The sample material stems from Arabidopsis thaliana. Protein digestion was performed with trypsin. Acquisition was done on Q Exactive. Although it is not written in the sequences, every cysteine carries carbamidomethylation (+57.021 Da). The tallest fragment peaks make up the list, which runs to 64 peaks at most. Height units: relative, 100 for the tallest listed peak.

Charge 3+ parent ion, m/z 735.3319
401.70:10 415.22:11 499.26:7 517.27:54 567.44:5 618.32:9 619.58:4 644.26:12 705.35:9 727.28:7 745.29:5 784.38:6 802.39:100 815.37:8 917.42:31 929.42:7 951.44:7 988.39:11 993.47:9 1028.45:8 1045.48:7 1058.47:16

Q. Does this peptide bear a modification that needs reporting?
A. No modification to report.

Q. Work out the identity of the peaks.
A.
- y8++, 401.70
- b4+, 415.22
- y5-H2O+, 499.26
- y5+, 517.27
- y6+, 618.32
- y7+, 705.35
- y8-H2O+, 784.38
- y8+, 802.39
- b8+, 815.37
- y9+, 917.42
- b9+, 929.42
- y10-NH3+, 1028.45
- y10+, 1045.48
- b10+, 1058.47

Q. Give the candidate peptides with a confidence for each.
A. VSIDPSSENETQDPSTPGESK
Certainty: near certain, 99%

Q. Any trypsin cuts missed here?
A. It has none.

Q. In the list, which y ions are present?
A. y5, y6, y7, y8, y9 and y10.

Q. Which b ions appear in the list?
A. b4, b8, b9 and b10.